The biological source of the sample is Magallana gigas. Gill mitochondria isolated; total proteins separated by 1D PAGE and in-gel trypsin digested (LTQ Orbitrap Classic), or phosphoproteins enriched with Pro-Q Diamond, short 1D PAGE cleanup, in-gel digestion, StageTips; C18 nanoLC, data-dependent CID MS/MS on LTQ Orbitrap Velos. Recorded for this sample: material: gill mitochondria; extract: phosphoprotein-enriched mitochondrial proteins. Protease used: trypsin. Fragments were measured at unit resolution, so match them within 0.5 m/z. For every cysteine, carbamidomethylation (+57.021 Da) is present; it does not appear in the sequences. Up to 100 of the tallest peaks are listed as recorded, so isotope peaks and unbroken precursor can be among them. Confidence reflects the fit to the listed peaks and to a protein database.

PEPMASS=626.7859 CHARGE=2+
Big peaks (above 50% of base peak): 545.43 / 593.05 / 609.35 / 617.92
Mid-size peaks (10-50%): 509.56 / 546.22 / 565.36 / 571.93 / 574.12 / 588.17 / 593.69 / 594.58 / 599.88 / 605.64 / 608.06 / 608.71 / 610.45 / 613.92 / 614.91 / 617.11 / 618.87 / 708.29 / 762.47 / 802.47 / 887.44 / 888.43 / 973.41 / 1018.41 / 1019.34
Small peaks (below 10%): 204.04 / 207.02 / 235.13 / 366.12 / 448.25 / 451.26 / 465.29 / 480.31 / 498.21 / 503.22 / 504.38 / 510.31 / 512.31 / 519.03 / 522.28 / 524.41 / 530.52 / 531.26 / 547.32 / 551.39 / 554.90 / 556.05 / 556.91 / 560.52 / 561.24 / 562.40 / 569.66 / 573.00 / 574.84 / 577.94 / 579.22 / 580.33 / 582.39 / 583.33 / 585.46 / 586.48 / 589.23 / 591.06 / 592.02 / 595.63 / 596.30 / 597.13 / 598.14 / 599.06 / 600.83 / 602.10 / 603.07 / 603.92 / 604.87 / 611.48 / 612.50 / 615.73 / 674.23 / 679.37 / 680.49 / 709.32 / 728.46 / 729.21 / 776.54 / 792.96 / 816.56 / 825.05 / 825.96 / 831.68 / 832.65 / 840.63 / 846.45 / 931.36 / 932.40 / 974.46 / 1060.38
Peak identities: y5 448.25, y6 545.43, y7 674.23, y8 802.47, y9 931.36, y10 1018.41, b2 235.13, b4 451.26, b5 579.22, b6 708.29, b9 973.41, b10 1060.38, b5-H2O 561.24, b5-NH3 562.40, a5 551.39, parent-H2O^2 617.92, b6 iso1 709.32, y9 iso1 932.40, b9 iso1 974.46, y10 iso1 1019.34
Candidates:
- SFSEKEPPASSS (confident, 99%)
Molecular formula: C53H81N13O22; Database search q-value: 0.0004